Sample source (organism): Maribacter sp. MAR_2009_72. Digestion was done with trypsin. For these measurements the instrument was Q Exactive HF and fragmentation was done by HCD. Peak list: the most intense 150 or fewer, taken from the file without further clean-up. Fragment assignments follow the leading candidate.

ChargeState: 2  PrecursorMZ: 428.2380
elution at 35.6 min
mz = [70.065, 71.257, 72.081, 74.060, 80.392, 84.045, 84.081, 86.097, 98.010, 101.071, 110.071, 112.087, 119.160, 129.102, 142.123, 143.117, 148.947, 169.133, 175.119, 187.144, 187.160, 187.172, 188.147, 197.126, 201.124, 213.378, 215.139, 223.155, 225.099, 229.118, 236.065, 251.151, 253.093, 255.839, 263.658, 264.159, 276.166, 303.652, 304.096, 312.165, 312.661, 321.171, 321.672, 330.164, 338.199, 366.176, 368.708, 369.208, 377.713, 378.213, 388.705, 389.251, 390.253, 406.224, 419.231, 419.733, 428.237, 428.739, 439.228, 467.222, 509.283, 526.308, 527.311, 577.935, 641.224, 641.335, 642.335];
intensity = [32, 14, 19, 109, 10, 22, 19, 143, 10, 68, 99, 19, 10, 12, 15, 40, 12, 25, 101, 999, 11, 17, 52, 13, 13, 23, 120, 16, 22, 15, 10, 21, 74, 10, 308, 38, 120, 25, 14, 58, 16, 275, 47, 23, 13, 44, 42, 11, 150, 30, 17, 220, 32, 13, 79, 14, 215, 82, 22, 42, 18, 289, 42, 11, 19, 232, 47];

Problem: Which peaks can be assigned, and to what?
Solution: y1 = 175.119 | y2 = 276.166 | y3 = 389.251 | y4 = 526.308 | y4++ = 263.658 | y5 = 641.335 | y5++ = 321.171 | y6++ = 377.713 | b2 = 215.139 | b3 = 330.164 | b4 = 467.222 | y4-NH3 = 509.283 | y5-H2O++ = 312.165 | y5-NH3++ = 312.661 | y6-H2O++ = 368.708 | b2-H2O = 197.126 | a1 = 74.060 | a2 = 187.144 | a4 = 439.228 | precursor-H2O++ = 419.231 | precursor++ = 428.237 | LD-CO internal = 201.124 | HI-CO internal = 223.155 | DH-CO internal = 225.099 | LD internal = 229.118 | HI internal = 251.151 | DH internal = 253.093 | LDH internal = 366.176 | imm. L/I = 86.097 | imm. H = 110.071 | imm. R-NH3 = 112.087 | a2 isotope = 188.147 | y4++ isotope = 264.159 | y5++ isotope = 321.672 | y6-H2O++ isotope = 369.208 | y6++ isotope = 378.213 | y3 isotope = 390.253 | precursor-H2O++ isotope = 419.733 | precursor++ isotope = 428.739 | y4 isotope = 527.311 | y5 isotope = 642.335

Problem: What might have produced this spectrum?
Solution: TLDHITR (0.99)